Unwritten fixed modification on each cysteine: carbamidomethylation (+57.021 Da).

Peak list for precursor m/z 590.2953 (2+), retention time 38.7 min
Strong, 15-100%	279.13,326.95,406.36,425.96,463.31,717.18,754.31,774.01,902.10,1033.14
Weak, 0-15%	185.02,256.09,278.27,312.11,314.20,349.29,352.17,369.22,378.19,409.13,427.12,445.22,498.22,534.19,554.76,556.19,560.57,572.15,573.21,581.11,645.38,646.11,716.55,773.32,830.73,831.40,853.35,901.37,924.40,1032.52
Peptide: [Acetyl]-AAAAVYGAGGAMK
P(correct): 99%
PTMs: acetylation on the N-terminus; Formula: C51H82N14O16S; Bonds covered: 10 of 12; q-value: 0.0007; Protein: 40S ribosomal protein S20, putative, expressed (LOC_Os10g08930, Q8LNL2); Taxon: Oryza sativa; Measured neutral mass: 1178.576 Da; Order not shown by the fragments: A1-A2, Y6-G7
What each peak is:
185.02	b2
256.09	b3
278.27	y2
326.95	b4
349.29	y3
406.36	y4
425.96	b5
445.22	y5-H2O
463.31	y5
534.19	y6
646.11	b7
717.18	b8
754.31	y8
774.01	b9
831.40	b10
853.35	y9
902.10	b11
924.40	y10
1033.14	b12

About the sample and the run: This sample is of Oryza sativa origin. Cleavage enzyme: trypsin. Acquired on LTQ Orbitrap with CID. Low-resolution MS/MS; allow 0.5 m/z on fragment masses.